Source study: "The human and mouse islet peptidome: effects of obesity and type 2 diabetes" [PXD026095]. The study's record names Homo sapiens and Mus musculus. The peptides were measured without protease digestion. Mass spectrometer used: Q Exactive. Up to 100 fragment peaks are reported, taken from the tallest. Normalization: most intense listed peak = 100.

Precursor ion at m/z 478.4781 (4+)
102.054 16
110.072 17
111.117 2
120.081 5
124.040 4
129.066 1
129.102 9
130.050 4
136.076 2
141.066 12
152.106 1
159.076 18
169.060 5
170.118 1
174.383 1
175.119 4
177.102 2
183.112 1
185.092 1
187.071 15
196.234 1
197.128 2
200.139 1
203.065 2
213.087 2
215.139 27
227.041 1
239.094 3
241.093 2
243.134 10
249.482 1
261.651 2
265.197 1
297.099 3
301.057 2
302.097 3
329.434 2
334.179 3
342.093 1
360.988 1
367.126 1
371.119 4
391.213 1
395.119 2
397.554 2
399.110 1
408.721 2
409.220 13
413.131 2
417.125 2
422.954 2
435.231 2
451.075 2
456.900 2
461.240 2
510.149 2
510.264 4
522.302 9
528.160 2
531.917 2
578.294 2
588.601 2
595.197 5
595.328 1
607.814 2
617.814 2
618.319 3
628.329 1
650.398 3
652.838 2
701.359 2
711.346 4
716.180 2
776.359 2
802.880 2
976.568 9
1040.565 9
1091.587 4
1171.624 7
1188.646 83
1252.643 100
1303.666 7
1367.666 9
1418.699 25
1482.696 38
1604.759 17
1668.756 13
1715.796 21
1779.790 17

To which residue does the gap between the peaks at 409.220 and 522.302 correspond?
The residue mass of leucine or isoleucine (L/I) is 113.084, which matches the gap of 113.082.

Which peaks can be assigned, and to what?
y1 +R at 175.119, y3 +SF at 409.220, y4 +L at 522.302, y4++ at 261.651, y5 +K at 650.398, y8 +RSM[+15.9949] at 1040.565, y9++ +D at 578.294, y10 +P at 1252.643, y11 +D at 1367.666, y12 +D at 1482.696, y14 +GE at 1668.756, b2 +LE at 243.134, y3-H2O at 391.213, y8-CH4SO at 976.568, y9-CH4SO at 1091.587, y10-CH4SO at 1188.646, y10-H2O++ at 617.814, y10-NH3++ at 618.319, y11-CH4SO at 1303.666, y12-CH4SO at 1418.699, y14-CH4SO at 1604.759, y15-H2O at 1779.790, a2 at 215.139, internal EG-CO at 159.076, internal EG-H2O at 169.060, internal DP-CO at 185.092, internal EG at 187.071, internal DP at 213.087, internal GED at 302.097, internal GEDD at 417.125, Imm-E at 102.054, Imm-F at 120.081

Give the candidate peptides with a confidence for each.
LEGEDDPDRSM[+15.9949]KLSFR - 0.99

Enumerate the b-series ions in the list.
b2.

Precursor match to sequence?
Since the calculated m/z is 478.4783, the error works out to -0.4 ppm.

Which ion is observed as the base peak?
At m/z 1252.643 the ion is y10, which denotes the last 10 residues (PDRSMKLSFR), charge 1+.